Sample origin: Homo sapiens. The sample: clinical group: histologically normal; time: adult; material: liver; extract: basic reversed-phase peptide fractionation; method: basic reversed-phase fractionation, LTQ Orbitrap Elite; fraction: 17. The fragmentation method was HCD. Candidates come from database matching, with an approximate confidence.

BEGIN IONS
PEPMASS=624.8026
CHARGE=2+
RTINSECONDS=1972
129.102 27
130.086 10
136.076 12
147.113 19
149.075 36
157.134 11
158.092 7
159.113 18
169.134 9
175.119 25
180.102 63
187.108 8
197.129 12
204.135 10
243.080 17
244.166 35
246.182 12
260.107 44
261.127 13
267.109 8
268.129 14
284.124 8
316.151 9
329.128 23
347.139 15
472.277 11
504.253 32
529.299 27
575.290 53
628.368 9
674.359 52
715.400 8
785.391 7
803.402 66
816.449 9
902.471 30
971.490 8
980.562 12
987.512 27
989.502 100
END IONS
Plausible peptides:
#1 MQSVEVAGSGGAR, probability 0.99
Mods: none | Formula: C49H85N17O19S | Calculated mass: 1247.5928 Da | Backbone bonds with an ion: 7 of 12 | Source protein: Long-chain-fatty-acid--CoA ligase 1 (ACSL1, P33121) | Neutral mass: 1247.591 Da | Order taken from the database: M1-Q2, G8-A12
Peak identities:
  175.12 y1
  504.25 y6
  575.29 y7
  674.36 y8
  803.40 y9
  902.47 y10
  989.50 y11
  260.11 b2
  347.14 b3
  158.09 y1-NH3
  785.39 y9-H2O
  971.49 y11-H2O
  243.08 b2-NH3
  329.13 b3-H2O
  159.11 internal-SV-CO
  187.11 internal-SV
  316.15 internal-SVE